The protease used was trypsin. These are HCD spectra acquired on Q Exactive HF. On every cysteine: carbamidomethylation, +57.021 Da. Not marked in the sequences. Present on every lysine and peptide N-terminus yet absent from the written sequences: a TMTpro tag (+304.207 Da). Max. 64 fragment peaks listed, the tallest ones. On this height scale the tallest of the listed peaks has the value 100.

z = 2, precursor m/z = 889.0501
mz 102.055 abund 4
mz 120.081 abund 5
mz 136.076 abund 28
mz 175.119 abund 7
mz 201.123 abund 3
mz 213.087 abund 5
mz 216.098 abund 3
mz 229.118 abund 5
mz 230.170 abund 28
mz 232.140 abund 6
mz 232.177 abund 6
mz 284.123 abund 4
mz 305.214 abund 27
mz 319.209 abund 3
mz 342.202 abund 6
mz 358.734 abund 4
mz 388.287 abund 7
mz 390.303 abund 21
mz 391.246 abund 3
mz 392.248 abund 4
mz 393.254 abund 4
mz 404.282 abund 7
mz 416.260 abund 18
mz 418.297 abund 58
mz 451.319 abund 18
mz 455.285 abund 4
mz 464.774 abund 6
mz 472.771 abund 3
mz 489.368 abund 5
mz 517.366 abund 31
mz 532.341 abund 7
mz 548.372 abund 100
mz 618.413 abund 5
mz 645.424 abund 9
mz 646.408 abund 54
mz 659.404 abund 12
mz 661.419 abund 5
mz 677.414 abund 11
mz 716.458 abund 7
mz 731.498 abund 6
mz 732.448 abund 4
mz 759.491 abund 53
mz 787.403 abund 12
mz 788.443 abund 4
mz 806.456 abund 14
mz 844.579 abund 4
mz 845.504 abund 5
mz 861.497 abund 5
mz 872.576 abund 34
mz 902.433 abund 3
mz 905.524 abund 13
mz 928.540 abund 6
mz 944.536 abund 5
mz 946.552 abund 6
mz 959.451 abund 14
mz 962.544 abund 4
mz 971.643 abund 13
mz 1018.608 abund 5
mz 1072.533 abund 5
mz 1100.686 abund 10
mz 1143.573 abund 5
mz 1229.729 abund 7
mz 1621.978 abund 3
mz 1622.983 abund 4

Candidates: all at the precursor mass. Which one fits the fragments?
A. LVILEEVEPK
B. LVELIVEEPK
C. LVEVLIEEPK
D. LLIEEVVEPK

B
Ion types: b and y; matched: 9 for A, 14 for B, 10 for C and 6 for D.

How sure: high, 99%
Peak labels: [(102.055, "immonium E"), (201.123, "int. VE-CO"), (229.118, "int. VE"), (305.214, "cleaved tag"), (342.202, "int. VEL"), (390.303, "a1"), (418.297, "b1"), (451.319, "y1"), (455.285, "int. VELI"), (489.368, "a2"), (517.366, "b2"), (548.372, "y2"), (618.413, "a3"), (646.408, "b3"), (659.404, "y3-H2O"), (677.414, "y3"), (731.498, "a4"), (759.491, "b4"), (788.443, "y4-H2O"), (806.456, "y4"), (844.579, "a5"), (872.576, "b5"), (905.524, "y5"), (971.643, "b6"), (1018.608, "y6"), (1100.686, "b7"), (1229.729, "b8")]